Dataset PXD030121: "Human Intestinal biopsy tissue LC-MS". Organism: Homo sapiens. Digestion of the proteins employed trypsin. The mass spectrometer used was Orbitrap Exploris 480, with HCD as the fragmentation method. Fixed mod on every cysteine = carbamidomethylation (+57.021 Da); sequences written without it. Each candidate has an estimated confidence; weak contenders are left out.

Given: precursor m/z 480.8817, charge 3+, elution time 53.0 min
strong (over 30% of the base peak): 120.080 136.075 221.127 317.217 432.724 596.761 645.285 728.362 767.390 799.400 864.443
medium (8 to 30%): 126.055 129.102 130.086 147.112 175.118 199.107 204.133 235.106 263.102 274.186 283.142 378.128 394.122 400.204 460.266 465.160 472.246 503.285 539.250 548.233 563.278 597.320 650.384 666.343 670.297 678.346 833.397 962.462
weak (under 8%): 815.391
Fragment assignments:
y(1) +R: 175.118
y(2) +V: 274.186
y(3) +W: 460.266
y(4) +H: 597.320
y(5) +M: 728.362
y(6) +A: 799.400
y(6)(2+): 400.204
y(7) +Y: 962.462
y(8)(2+) +D: 539.250
y(9)(2+) +D: 596.761
y(10)(2+) +F: 670.297
a(2): 221.127
int YA: 235.106
int FD: 263.102
int FDD: 378.128
int DDY: 394.122
int DDYA: 465.160
immonium F: 120.080
immonium Y: 136.075
Potential peptides:
1. TFDDYAMHWVR (prob. 99%)
Molecular formula: C66H89N17O18S; Precursor mass error: -4.1 ppm; Intensity explained: 46%; Backbone bonds with an ion: 10 of 10; Precursor neutral mass: 1439.623 Da; Peptide ends: one end was not made by the enzyme; Order not shown by the fragments: none